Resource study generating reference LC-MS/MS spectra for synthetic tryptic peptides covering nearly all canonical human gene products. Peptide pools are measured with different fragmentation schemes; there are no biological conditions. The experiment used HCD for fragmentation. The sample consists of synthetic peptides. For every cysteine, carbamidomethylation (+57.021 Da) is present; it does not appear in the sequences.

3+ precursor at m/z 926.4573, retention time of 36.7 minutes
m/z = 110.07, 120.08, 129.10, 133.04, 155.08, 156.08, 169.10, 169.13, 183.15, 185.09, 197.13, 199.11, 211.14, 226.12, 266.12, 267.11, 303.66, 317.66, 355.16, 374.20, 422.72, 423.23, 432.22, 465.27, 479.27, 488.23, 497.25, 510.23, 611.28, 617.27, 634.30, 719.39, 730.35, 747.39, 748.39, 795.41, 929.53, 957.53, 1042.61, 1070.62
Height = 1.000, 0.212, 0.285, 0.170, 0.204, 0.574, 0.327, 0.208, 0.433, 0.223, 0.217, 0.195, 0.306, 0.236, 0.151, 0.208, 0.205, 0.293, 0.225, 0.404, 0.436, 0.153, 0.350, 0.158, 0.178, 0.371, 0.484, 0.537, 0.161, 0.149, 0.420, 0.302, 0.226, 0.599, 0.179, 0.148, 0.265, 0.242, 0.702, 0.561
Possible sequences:
#1 PRQDHLPLLPPSNSYWAGHTPEQH (strong)
Modified residues: none; Explained intensity: 70%; Bonds covered: 9 of 23
Fragment ions:
y1 156.08
y4 510.23
y5 611.28
b4 497.25
b5 634.30
b5++ 317.66
b6 747.39
b6++ 374.20
b7++ 422.72
b8 957.53
b8++ 479.27
b9 1070.62
y2-NH3 267.11
b5-NH3 617.27
a6 719.39
a8 929.53
a9 1042.61
internal LP-CO 183.15
internal PS 185.09
internal TP 199.11
internal LP 211.14
internal PEQ 355.16
imm H 110.07